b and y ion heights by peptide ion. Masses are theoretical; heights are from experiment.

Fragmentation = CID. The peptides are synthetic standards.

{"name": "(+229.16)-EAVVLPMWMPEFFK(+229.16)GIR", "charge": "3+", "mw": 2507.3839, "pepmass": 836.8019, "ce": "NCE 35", "peaks": [[345.224, 3, "y3"], [359.213, 13, "b1"], [425.279, 2, "y5++"], [430.250, 18, "b2"], [498.813, 20, "y6++"], [529.318, 36, "b3"], [563.335, 2, "y7++"], [611.861, 43, "y8++"], [628.387, 65, "b4"], [677.381, 14, "y9++"], [702.482, 11, "y4"], [741.471, 100, "b5"], [770.421, 13, "y10++"], [838.524, 3, "b6"], [849.551, 5, "y5"], [884.467, 50, "y12++"], [941.009, 15, "y13++"], [969.564, 50, "b7"], [990.544, 22, "y14++"], [996.619, 9, "y6"], [1040.078, 12, "y15++"], [1075.596, 9, "y16++"], [1082.591, 6, "b14++"], [1111.101, 3, "b15++"], [1125.662, 6, "y7"], [1155.643, 9, "b8"], [1167.643, 8, "b16++"], [1222.715, 95, "y8"], [1286.684, 11, "b9"], [1353.755, 17, "y9"], [1512.779, 2, "b11"], [1539.834, 7, "y10"], [1670.875, 2, "y11"], [1767.928, 12, "y12"], [1881.012, 1, "y13"]]}

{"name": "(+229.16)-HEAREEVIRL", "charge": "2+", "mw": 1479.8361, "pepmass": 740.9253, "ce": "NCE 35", "peaks": [[367.229, 10, "b1"], [491.251, 5, "b6++"], [493.293, 5, "y8++"], [496.272, 19, "b2"], [500.355, 21, "y4"], [540.785, 7, "b7++"], [567.309, 2, "b3"], [597.327, 7, "b8++"], [629.398, 14, "y5"], [675.378, 100, "b9++"], [723.410, 26, "b4"], [758.441, 5, "y6"], [852.453, 14, "b5"], [981.495, 24, "b6"], [985.579, 17, "y8"], [1080.564, 5, "b7"], [1193.648, 10, "b8"]]}

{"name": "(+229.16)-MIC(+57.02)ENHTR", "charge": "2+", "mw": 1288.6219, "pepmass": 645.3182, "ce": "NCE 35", "peaks": [[276.167, 9, "y2"], [328.659, 1, "y5++"], [361.211, 63, "b1"], [408.674, 1, "y6++"], [413.226, 14, "y3"], [465.217, 3, "y7++"], [474.295, 36, "b2"], [507.739, 35, "b6++"], [527.268, 100, "y4"], [558.262, 34, "b7++"], [634.325, 18, "b3"], [656.311, 11, "y5"], [763.368, 79, "b4"], [816.342, 56, "y6"], [877.411, 58, "b5"], [929.426, 68, "y7"], [1014.470, 23, "b6"], [1115.517, 29, "b7"]]}

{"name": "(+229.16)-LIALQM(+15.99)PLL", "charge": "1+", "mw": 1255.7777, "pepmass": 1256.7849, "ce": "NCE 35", "peaks": [[456.338, 14, "b2"], [489.274, 1, "y4"], [527.375, 25, "b3"], [640.460, 35, "b4"], [768.518, 92, "b5"], [801.454, 3, "y7"], [914.538, 6, "y8"], [915.553, 100, "b6"], [1012.606, 3, "b7"], [1125.690, 42, "b8"]]}

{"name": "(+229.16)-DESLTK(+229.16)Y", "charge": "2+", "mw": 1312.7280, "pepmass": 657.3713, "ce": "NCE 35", "peaks": [[345.197, 32, "b1"], [474.240, 33, "b2"], [485.276, 1, "y6++"], [539.339, 21, "y2"], [561.272, 18, "b3"], [566.834, 100, "b6++"], [640.387, 29, "y3"], [674.356, 16, "b4"], [753.471, 14, "y4"], [775.404, 13, "b5"], [840.503, 45, "y5"], [969.545, 30, "y6"]]}

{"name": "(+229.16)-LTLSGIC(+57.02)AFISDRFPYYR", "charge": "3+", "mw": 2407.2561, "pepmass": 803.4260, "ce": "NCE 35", "peaks": [[299.653, 1, "y4++"], [338.182, 2, "y2"], [343.254, 12, "b1"], [444.302, 11, "b2"], [451.238, 100, "y6++"], [501.246, 2, "y3"], [508.751, 1, "y7++"], [552.267, 3, "y8++"], [557.386, 10, "b3"], [598.298, 20, "y4"], [608.809, 2, "y9++"], [644.418, 7, "b4"], [682.343, 4, "y10++"], [701.440, 22, "b5"], [717.862, 6, "y11++"], [745.367, 21, "y5"], [814.524, 13, "b6"], [832.456, 23, "b13++"], [854.419, 3, "y13++"], [882.930, 6, "y14++"], [901.468, 8, "y6"], [905.990, 21, "b14++"], [926.446, 23, "y15++"], [954.516, 5, "b15++"], [974.554, 8, "b7"], [982.988, 17, "y16++"], [1016.495, 4, "y7"], [1033.512, 59, "y17++"], [1036.048, 30, "b16++"], [1045.591, 15, "b8"], [1103.527, 16, "y8"], [1117.579, 45, "b17++"], [1192.660, 10, "b9"], [1305.744, 5, "b10"], [1392.776, 1, "b11"], [1507.803, 26, "b12"]]}

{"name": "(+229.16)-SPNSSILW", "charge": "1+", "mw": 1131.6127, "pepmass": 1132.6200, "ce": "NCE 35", "peaks": [[317.202, 2, "b1"], [528.298, 4, "b3"], [615.330, 7, "b4"], [702.362, 30, "b5"], [815.446, 47, "b6"], [816.425, 100, "y7"], [928.530, 46, "b7"]]}

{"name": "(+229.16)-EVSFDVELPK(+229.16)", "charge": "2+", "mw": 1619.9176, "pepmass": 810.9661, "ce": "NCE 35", "peaks": [[359.213, 26, "b1"], [376.276, 20, "y1"], [458.281, 22, "b2"], [473.328, 100, "y2"], [545.313, 18, "b3"], [586.413, 32, "y3"], [692.382, 13, "b4"], [715.455, 17, "y4"], [807.409, 3, "b5"], [814.524, 4, "y5"], [906.477, 21, "b6"], [929.551, 14, "y6"], [1035.520, 53, "b7"], [1076.619, 8, "y7"], [1148.604, 57, "b8"], [1163.651, 18, "y8"], [1245.656, 1, "b9"], [1262.719, 12, "y9"]]}

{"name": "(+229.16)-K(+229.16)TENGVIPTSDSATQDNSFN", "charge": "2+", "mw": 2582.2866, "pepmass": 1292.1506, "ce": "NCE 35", "peaks": [[587.428, 4, "b1"], [688.476, 2, "b2"], [724.290, 1, "y6"], [800.951, 8, "b11++"], [817.518, 5, "b3"], [825.337, 2, "y7"], [844.467, 2, "b12++"], [879.986, 3, "b13++"], [930.509, 2, "b14++"], [931.561, 9, "b4"], [983.406, 3, "y9"], [988.583, 5, "b5"], [994.539, 7, "b15++"], [1052.052, 39, "b16++"], [1087.651, 42, "b6"], [1109.074, 9, "b17++"], [1152.590, 10, "b18++"], [1185.465, 2, "y11"], [1200.735, 100, "b7"], [1226.124, 11, "b19++"], [1383.566, 21, "y13"], [1398.836, 4, "b9"], [1485.868, 2, "b10"], [1496.650, 3, "y14"], [1600.895, 17, "b11"], [1687.927, 2, "b12"], [1758.964, 4, "b13"], [1860.011, 1, "b14"]]}

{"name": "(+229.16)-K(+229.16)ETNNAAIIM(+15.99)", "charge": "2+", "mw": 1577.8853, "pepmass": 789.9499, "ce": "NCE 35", "peaks": [[279.137, 3, "y2"], [523.306, 1, "b5++"], [558.824, 9, "b6++"], [587.428, 3, "b1"], [594.343, 49, "b7++"], [650.885, 100, "b8++"], [707.427, 85, "b9++"], [716.471, 6, "b2"], [762.381, 3, "y7"], [1045.604, 4, "b5"], [1116.641, 3, "b6"], [1187.678, 7, "b7"], [1300.763, 9, "b8"]]}

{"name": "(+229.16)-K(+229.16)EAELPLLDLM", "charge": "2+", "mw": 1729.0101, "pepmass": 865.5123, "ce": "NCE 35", "peaks": [[515.321, 12, "b5++"], [563.847, 9, "b6++"], [587.428, 1, "b1"], [620.389, 23, "b7++"], [676.931, 14, "b8++"], [701.390, 6, "y6"], [716.471, 3, "b2"], [734.445, 100, "b9++"], [787.508, 1, "b3"], [790.987, 23, "b10++"], [814.474, 2, "y7"], [916.550, 9, "b4"], [1029.635, 22, "b5"], [1239.771, 3, "b7"], [1352.855, 1, "b8"], [1467.882, 1, "b9"]]}